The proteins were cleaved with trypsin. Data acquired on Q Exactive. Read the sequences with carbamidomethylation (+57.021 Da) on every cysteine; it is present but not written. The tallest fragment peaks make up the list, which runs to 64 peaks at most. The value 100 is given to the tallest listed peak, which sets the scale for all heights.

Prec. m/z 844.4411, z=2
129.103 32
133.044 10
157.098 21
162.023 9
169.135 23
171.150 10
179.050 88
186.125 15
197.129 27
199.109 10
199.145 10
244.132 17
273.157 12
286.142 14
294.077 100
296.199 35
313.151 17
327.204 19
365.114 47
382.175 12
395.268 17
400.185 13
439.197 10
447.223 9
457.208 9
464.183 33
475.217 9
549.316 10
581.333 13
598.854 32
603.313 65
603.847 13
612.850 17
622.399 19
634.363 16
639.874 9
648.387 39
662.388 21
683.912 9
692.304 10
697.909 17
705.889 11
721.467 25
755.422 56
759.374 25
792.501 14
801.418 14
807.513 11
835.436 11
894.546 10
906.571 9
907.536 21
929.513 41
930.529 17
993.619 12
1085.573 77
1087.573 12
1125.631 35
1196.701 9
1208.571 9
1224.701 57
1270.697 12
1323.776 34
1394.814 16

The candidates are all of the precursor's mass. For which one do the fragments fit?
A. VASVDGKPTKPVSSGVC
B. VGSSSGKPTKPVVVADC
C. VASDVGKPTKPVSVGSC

It is B, VGSSSGKPTKPVVVADC. b and y ions with a match: 4 for A, 21 for B and 3 for C.

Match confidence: 0.99
Fragment assignments: y2 (294.077); y1 (179.050); y10 (1085.573); b7 (603.313); b13 (1224.701); b16²⁺ (755.422); y3 (365.114); b10 (929.513); internal-PVV (296.199); b12 (1125.631); b14 (1323.776); y4 (464.183); a2 (129.103); internal-PV (197.129); y7 (759.374); internal-PV-CO (169.135); b14²⁺ (662.388); b2 (157.098); internal-KPT (327.204); internal-PTKPVV (622.399); internal-PVVV (395.268); b13²⁺ (612.850); b3 (244.132); b4-H2O (313.151); b15²⁺ (697.909); b15 (1394.814); internal-GK (186.125); internal-VAD (286.142); b9 (801.418); internal-PVVVAD (581.333); b5-H2O (400.185); b13-H2O²⁺ (603.847); internal-SGK (273.157); y12 (1270.697); precursor-H2O²⁺ (835.436); internal-VV-CO (171.150); internal-PT (199.109); C(cam) immonium (133.044); internal-VV (199.145); a6 (447.223); b6 (475.217); b6-H2O (457.208); a13 (1196.701)